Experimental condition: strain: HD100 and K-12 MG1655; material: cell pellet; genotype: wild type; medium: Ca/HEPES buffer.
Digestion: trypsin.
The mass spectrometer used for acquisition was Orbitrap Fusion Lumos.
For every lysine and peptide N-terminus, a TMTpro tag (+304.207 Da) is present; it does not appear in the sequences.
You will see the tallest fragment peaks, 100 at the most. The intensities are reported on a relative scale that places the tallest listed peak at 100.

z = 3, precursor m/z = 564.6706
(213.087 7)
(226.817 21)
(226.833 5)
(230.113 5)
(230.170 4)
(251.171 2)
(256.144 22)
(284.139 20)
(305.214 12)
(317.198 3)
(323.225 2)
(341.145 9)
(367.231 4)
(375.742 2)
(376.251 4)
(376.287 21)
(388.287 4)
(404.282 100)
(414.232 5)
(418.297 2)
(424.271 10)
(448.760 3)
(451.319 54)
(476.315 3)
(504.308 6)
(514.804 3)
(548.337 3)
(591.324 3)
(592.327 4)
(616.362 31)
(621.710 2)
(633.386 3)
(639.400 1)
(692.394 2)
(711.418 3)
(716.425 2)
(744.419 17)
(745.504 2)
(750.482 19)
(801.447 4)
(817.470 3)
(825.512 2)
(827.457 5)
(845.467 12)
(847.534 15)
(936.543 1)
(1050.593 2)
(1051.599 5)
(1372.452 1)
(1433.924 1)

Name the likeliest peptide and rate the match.
* VPDQTPWLK	near certain, 99%

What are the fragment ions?
mz,ion
404.282,b1
451.319,y1
616.362,b3
256.144,internal-PW-CO
376.287,a1
284.139,internal-PW
750.482,y3
744.419,b4
847.534,y4
305.214,intact tag
845.467,b5
424.271,y4++
341.145,internal-PDQ
213.087,internal-PD
827.457,b5-H2O
230.113,internal-QT
367.231,y3-NH3++
817.470,a5
375.742,y3++
716.425,a4

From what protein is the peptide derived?
Putative formiminoglutamase (Bd1603, Q6MMM4), residues 34 to 42.